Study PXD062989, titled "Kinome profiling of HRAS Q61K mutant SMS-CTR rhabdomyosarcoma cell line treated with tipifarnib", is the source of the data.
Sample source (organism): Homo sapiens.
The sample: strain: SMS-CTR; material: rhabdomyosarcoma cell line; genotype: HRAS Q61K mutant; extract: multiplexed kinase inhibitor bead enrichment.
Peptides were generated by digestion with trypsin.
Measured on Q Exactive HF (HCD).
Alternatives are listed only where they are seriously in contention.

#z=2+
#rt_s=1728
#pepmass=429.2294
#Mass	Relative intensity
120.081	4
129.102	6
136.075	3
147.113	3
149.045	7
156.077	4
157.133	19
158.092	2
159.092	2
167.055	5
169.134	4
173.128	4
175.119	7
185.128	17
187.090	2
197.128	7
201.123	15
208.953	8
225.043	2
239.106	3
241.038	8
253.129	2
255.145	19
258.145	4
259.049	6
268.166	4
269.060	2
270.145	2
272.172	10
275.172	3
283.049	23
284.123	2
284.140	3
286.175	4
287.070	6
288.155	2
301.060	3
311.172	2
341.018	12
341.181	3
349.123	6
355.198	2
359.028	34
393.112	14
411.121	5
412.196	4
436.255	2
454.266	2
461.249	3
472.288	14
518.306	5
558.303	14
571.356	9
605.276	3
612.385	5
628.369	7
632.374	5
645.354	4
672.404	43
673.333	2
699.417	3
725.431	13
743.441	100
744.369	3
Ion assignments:
y1	147.113
y2	275.172
y3	461.249
y4	558.303
y5	673.333
y6	744.369
b2	185.128
y1-H2O	129.102
y2-NH3	258.145
a2	157.133
imm(W)	159.092
Rank 1: LADPWQK
Probability correct: 0.90
Monoisotopic mass: 856.4443 Da
Precursor error: -0.1 ppm
Explained intensity: 14%
Protein's organism: Homo sapiens
Measured neutral mass: 856.444 Da
Termini: one end was not made by the enzyme
Residues whose order the peaks leave open: none